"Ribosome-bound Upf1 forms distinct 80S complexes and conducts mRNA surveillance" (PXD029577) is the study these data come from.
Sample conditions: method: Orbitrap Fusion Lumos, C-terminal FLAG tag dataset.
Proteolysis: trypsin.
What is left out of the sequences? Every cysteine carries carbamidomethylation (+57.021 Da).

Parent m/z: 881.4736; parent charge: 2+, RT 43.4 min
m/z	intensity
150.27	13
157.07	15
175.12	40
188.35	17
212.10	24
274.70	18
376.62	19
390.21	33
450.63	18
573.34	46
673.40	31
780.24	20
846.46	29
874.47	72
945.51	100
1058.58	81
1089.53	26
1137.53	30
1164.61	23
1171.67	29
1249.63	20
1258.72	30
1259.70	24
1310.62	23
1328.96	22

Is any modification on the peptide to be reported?
Negative.

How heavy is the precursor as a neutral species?
Computed: 1760.933 Da. Method: (m/z − 1.00728) × 2.

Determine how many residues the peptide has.
17 amino acid residues.

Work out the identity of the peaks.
[(175.12, "y1 +R"), (390.21, "y3 +SQ"), (673.40, "y6 +GII"), (874.47, "y8 +SN"), (945.51, "y9 +A"), (1058.58, "y10 +L"), (1171.67, "y11 +L"), (1258.72, "y12 +S"), (1089.53, "b11")]

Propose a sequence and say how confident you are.
1. TSLSDSLLASNGIISQR 0.99